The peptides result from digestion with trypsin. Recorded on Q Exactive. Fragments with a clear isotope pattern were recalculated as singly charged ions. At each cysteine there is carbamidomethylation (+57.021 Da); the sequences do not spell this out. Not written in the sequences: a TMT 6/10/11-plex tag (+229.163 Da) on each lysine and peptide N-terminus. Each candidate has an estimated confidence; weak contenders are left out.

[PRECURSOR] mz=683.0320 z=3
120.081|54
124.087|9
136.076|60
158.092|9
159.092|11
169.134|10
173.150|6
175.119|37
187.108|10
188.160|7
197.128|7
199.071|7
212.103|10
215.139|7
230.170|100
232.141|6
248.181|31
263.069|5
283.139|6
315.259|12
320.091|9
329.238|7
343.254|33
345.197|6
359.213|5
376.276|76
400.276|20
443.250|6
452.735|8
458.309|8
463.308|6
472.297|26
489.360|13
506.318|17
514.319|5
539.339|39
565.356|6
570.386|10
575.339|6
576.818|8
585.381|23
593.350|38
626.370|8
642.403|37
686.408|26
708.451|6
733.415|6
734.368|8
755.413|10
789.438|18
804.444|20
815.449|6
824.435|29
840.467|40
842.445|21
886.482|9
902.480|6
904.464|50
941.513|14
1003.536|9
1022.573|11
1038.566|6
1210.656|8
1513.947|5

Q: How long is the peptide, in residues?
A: Its length is 14 residues.

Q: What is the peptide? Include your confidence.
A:
* IEIGM[+15.9949]DVAASEFYK, probability 99%

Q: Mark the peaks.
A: [(376.28, "y(1)"), (539.34, "y(2)"), (686.41, "y(3)"), (815.45, "y(4)"), (902.48, "y(5)"), (343.25, "b(1)"), (472.30, "b(2)"), (585.38, "b(3)"), (642.40, "b(4)"), (789.44, "b(5)"), (904.46, "b(6)"), (1003.54, "b(7)"), (840.47, "b(6)-CH4SO"), (315.26, "a(1)"), (263.07, "internal M[+15.9949]D"), (320.09, "internal GM[+15.9949]D"), (120.08, "immonium F"), (136.08, "immonium Y"), (230.17, "cleaved tag")]

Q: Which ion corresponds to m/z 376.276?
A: The peak at m/z 376.276 belongs to y(1), i.e. the last residue (K), charge 1+.